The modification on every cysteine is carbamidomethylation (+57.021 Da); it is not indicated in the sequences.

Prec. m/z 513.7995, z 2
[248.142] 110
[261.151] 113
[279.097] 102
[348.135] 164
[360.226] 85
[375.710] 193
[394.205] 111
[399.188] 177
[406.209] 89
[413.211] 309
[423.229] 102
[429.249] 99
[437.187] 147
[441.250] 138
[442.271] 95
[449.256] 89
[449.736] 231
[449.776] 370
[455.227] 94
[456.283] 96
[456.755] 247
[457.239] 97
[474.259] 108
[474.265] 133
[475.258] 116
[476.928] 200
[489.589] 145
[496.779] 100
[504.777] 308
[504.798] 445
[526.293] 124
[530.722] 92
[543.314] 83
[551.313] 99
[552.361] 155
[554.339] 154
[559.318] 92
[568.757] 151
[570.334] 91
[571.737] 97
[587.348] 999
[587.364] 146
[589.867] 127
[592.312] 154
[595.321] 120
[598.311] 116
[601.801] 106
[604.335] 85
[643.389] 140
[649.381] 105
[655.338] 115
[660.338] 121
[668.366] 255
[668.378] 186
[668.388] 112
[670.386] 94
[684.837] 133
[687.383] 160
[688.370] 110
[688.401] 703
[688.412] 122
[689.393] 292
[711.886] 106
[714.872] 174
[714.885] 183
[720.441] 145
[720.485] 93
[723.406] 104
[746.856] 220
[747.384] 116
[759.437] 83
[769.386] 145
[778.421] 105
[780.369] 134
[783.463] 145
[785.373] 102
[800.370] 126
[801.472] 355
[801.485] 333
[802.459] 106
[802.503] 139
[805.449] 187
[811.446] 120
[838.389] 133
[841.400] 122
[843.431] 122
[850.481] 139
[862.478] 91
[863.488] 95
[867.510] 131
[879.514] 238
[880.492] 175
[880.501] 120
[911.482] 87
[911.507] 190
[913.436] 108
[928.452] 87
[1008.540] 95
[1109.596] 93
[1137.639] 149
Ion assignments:
261.151	y3
360.226	y4
474.265	y5
587.348	y6
688.401	y7
801.485	y8
449.776	y9++
880.492	b9
457.239	y5-NH3
570.334	y6-NH3
670.386	y7-H2O
783.463	y8-H2O
441.250	y9-NH3++
423.229	b4-NH3
805.449	b8-H2O
862.478	b9-H2O
504.798	prec-H2O++
863.488	b9-H2O 13C
Match: QPITINVGGK [confident]
Mods: none
Elemental formula: C45H79N13O14
Calculated mass: 1025.5869 Da
Bonds covered: 8 of 9
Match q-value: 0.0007
Species: Candidatus Lokiarchaeum
Observed mass: 1025.584 Da

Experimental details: Organism of origin: Candidatus Lokiarchaeum ossiferum. Sample details: material: formaldehyde-crosslinked cell lysate; treatment: anti-Lokiactin antibody pull-down; extract: immunoprecipitation, on-bead digest. The protein sample was treated with trypsin for digestion. Run on timsTOF HT.